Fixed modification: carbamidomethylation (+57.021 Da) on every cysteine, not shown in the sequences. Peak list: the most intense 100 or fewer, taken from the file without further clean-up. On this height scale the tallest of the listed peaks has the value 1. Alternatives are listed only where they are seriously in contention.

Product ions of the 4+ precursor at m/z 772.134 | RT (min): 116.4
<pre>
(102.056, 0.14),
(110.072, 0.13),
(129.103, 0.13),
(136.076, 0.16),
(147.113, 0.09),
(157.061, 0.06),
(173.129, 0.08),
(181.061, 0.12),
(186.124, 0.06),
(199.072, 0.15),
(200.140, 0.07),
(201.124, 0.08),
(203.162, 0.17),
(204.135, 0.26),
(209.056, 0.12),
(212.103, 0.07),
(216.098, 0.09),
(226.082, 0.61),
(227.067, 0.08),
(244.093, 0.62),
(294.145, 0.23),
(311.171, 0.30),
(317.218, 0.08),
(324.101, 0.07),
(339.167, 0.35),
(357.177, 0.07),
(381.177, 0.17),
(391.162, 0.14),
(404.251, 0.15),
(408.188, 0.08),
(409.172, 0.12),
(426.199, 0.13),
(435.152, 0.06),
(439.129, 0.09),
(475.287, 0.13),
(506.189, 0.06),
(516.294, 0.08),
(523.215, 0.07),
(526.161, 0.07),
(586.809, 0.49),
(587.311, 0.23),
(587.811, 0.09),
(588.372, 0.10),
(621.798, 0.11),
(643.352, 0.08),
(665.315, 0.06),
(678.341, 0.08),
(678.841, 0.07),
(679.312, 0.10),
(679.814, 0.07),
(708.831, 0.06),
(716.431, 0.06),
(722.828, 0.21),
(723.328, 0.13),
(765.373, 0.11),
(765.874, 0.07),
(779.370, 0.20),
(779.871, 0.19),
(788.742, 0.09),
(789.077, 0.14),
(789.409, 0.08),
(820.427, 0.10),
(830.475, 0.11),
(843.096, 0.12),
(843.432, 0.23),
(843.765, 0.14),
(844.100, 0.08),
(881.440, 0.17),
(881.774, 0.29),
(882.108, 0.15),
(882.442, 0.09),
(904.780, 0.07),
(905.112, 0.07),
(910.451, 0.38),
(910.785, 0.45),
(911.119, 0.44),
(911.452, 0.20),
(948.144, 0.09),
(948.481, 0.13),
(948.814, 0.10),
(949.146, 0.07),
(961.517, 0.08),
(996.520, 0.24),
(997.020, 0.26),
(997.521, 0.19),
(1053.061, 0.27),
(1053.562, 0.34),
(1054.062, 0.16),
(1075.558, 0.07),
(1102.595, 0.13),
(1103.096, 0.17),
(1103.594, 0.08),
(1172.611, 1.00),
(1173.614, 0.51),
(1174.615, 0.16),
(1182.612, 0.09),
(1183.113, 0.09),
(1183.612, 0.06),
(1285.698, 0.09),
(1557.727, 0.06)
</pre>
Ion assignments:
* 102.056 = a1+
* 110.072 = Imm-H
* 129.103 = y1-H2O+
* 136.076 = Imm-Y
* 147.113 = y1+
* 173.129 = internal LS-CO
* 186.124 = y2-H2O+
* 201.124 = internal LS
* 204.135 = y2+
* 212.103 = internal PN
* 216.098 = a2+
* 226.082 = b2-H2O+
* 227.067 = b2-NH3+
* 244.093 = b2+
* 317.218 = y3+
* 324.101 = internal YC
* 339.167 = b3-H2O+
* 357.177 = b3+
* 404.251 = y4+
* 426.199 = b4-H2O+
* 439.129 = internal DYC
* 475.287 = y5+
* 526.161 = internal SDYC
* 586.809 = y11++
* 587.311 = y11++ isotope
* 587.811 = y11++ 2nd isotope
* 588.372 = y6+
* 643.352 = y12++
* 716.431 = y7+
* 788.742 = y21+++
* 789.077 = y21+++ isotope
* 789.409 = y21+++ 2nd isotope
* 830.475 = y8+
* 843.096 = y22+++
* 843.432 = y22+++ isotope
* 843.765 = y22+++ 2nd isotope
* 844.100 = y22+++ 3rd isotope
* 881.440 = y23+++
* 881.774 = y23+++ isotope
* 882.108 = y23+++ 2nd isotope
* 882.442 = y23+++ 3rd isotope
* 910.451 = y24+++
* 910.785 = y24+++ isotope
* 911.119 = y24+++ 2nd isotope
* 911.452 = y24+++ 3rd isotope
* 948.144 = y25+++
* 948.481 = y25+++ isotope
* 948.814 = y25+++ 2nd isotope
* 949.146 = y25+++ 3rd isotope
* 961.517 = y9+
* 996.520 = y18++
* 997.020 = y18++ isotope
* 997.521 = y18++ 2nd isotope
* 1053.061 = y19++
* 1053.562 = y19++ isotope
* 1054.062 = y19++ 2nd isotope
* 1075.558 = y10+
* 1102.595 = y20++
* 1103.096 = y20++ isotope
* 1103.594 = y20++ 2nd isotope
* 1172.611 = y11+
* 1173.614 = y11+ isotope
* 1174.615 = y11+ 2nd isotope
* 1182.612 = y21++
* 1183.113 = y21++ isotope
* 1183.612 = y21++ 2nd isotope
* 1285.698 = y12+
Possible identities: {"ENLSDYCVLGQRPMHLPNMNQLASLGK": 0.99}
Calculated monoisotopic mass: 3084.4943 Da
From protein: DNA-binding protein SATB2 (SATB2, Q9UPW6)
Position in protein: 240-266
Taxon: Homo sapiens

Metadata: The analysed material came from Homo sapiens. Experimental condition: strain: U2OS; material: cells; method: Q Exactive HF. The digestion used trypsin. MS/MS fragmentation: HCD.